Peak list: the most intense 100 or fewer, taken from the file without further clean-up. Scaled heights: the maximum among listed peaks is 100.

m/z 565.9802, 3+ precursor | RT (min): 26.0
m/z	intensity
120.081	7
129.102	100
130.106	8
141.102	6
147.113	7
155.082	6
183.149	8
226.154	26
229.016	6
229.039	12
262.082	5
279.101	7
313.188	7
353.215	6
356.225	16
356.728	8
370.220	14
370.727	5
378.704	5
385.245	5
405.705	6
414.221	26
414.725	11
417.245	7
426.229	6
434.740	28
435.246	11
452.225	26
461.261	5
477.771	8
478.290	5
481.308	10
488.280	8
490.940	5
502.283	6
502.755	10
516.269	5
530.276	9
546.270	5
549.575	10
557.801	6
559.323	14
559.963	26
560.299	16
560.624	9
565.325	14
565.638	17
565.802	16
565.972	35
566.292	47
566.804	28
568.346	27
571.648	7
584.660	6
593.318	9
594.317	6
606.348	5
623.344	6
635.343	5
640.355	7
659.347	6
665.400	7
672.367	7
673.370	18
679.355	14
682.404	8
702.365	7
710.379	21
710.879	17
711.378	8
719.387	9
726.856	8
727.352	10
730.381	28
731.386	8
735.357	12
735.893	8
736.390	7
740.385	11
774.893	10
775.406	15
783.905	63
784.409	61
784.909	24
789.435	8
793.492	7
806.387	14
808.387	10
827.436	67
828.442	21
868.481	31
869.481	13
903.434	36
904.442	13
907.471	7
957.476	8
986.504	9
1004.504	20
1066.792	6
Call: KPLAASPKPAGLKESSD
Conf.: 0.99
Matched intensity: 16%
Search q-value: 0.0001
Taxon: Homo sapiens
Precursor neutral mass: 1694.919 Da
Peak assignments: 735.357: y7+, 806.387: y8+ +A, 903.434: y9+ +P, 452.225: y9++, 516.269: y10++ +K, 679.355: y14++, 735.893: y15++ +L, 226.154: b2+ +KP, 481.308: b5+ +LAA, 568.346: b6+ +S, 665.400: b7+ +P, 793.492: b8+ +K, 775.406: y16-H2O++, 736.390: y15++ iso1, 904.442: y9+ iso1
Probable second peptide in the scan: KFARHVEPGNAAIRE, 3+, precursor 565.64. Ions: 417.245: y3+, 488.280: y4+, 559.323: y5+, 730.381: y7+, 827.436: y8+, 868.481: b7+

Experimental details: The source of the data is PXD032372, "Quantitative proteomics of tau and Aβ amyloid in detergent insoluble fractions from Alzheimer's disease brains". Source species: Homo sapiens. The sample: material: frontal cortex; clinical group: Alzheimer's disease. Digestion of the proteins employed Lys-N. The instrument in this experiment was Orbitrap Eclipse; ions were fragmented by HCD.